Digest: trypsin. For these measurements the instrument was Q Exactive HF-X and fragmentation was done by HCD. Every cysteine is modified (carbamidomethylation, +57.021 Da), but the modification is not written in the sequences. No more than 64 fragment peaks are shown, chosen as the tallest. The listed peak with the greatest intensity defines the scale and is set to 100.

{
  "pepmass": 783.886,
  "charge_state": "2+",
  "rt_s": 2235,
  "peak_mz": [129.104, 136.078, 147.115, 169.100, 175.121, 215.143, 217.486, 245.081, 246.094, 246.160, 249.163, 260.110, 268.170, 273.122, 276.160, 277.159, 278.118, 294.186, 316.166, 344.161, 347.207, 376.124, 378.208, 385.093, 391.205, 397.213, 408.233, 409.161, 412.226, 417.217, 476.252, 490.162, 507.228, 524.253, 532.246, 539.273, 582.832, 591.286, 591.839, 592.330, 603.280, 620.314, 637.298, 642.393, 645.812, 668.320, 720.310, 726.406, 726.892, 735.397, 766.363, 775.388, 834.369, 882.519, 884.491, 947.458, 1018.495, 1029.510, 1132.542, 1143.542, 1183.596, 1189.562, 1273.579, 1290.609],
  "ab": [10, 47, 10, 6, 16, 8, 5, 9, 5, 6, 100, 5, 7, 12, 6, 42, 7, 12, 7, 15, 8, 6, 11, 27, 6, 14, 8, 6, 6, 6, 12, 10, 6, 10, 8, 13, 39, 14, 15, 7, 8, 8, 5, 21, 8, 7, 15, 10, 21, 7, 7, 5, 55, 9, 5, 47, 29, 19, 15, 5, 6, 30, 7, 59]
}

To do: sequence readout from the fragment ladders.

Precursor record: m/z 783.886 | charge 2+ | neutral mass 1565.757 Da.

Series: y; read from: C-terminus; start: water plus a proton (19.018):
y1 175.121: +156.103 = R
y2 246.160: +71.039 = A
y3 347.207: +101.047 = T
y4 476.252: +129.045 = E
y5 591.286: +115.034 = D
y7 834.369: +243.083 = tentatively D + Q, or E + N, or G + W, order unknown
y8 947.458: +113.089 = L/I
y9 1018.495: +71.037 = A
y10 1132.542: +114.047 = N
y11 1189.562: +57.020 = G
y12 1290.609: +101.047 = T
MH+ exceeds the last y ion by 276.16, corresponding to tentatively L/I + Y, order unknown

b series, N-terminal end first, starting from the mass of a proton (1.007):
b2 277.159: +276.152 = tentatively L/I + Y, order unknown
b3 378.208: +101.049 = T
b 620.314: +242.106 = tentatively N + Q, order unknown

Partial sequence: [276.152]TGNAL[243.083]DETAR. Each L may be isoleucine.

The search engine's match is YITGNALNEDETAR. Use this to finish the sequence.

276.152 = YI (calculated 276.147)
243.083 = NE (calculated 243.086)
Total: 1565.732 Da calculated, 1565.757 Da from the precursor.

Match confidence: very high, 99%
Assignments:
249.16 a2
1290.61 y12
834.37 y7
136.08 imm(Y)
947.46 y8
277.16 b2
1189.56 y11
1018.50 y9
175.12 y1
1132.54 y10
344.16 TGNA internal
591.29 y5
273.12 TGN internal
476.25 y4
378.21 b3
245.08 ED internal
532.25 b5-17
645.81 y12(2+)
347.21 y3
603.28 b6-17
620.31 b6
215.14 IT internal
1273.58 y12-17
417.22 b4-18
246.16 y2
637.30 y12-17(2+)